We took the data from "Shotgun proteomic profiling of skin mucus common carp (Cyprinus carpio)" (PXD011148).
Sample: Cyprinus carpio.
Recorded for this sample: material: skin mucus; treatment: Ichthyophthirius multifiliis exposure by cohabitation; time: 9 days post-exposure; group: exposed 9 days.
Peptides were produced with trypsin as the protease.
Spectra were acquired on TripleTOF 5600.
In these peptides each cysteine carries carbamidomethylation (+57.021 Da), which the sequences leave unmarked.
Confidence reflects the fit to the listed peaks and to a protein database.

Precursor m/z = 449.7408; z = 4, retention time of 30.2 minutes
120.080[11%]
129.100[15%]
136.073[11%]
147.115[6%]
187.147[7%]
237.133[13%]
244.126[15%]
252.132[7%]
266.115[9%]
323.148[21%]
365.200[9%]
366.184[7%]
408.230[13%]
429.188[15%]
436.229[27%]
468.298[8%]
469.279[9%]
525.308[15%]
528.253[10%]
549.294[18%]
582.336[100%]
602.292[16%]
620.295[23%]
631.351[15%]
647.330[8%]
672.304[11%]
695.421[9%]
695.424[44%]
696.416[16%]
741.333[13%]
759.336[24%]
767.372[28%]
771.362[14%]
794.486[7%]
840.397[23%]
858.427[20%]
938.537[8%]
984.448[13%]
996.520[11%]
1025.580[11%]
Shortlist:
1. SGVYQHVSGSVLGGHAIK 99%
Chemical formula: C79H126N24O24; Intensity explained: 52%; Bonds covered: 11 of 17; Neutral mass: 1794.934 Da; Residues whose order the peaks leave open: S1-V3, Y4-Q5, G9-S10, H15-I17
Identified fragments:
y1	147.115
y4	468.298
y5	525.308
y6	582.336
y7	695.421
y8	794.486
y10	938.537
y11	1025.580
y13++	631.351
b3	244.126
b6	672.304
b8	858.427
y1-H2O	129.100
b8-H2O	840.397
b10-H2O	984.448
internal HV	237.133
internal GGHA	323.148
internal YQH	429.188
internal VYQH	528.253
Imm-Y	136.073